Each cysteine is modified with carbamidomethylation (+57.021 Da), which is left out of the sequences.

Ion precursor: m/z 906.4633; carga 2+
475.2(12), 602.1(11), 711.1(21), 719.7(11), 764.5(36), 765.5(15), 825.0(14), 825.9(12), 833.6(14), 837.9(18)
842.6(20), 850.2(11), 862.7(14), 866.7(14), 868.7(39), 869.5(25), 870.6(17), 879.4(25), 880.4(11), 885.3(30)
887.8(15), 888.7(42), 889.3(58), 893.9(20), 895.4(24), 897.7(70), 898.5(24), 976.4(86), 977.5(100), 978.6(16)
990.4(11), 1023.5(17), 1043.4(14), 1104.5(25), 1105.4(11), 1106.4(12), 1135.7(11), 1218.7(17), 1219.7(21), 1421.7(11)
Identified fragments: 764.5 (y6), 879.4 (y7 +D), 976.4 (y8 +P), 1104.5 (y9 +K), 1218.7 (y10 +N), 711.1 (y12²⁺ +TT), 475.2 (b4-H2O), 897.7 (prec-H2O²⁺), 765.5 (y6 iso1), 880.4 (y7 iso1), 1105.4 (y9 iso1)
Ranking:
  EYVTTNKPDFSEIIR (prob. 0.90)
PTMs: none; Chemical formula: C81H126N20O27; Share of listed intensity explained: 34%; Observed mass: 1810.912 Da; Residues the ladder does not order: E1-V3, F10-R15

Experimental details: Sample from Ceratopteris richardii. Recorded for this sample: run type: fraction series; material: frond extract; extract: native extract, size exclusion chromatography. Proteins were digested with trypsin. The mass spectrometer used for acquisition was Orbitrap Fusion. MS2 resolution: low (0.5 m/z tolerance).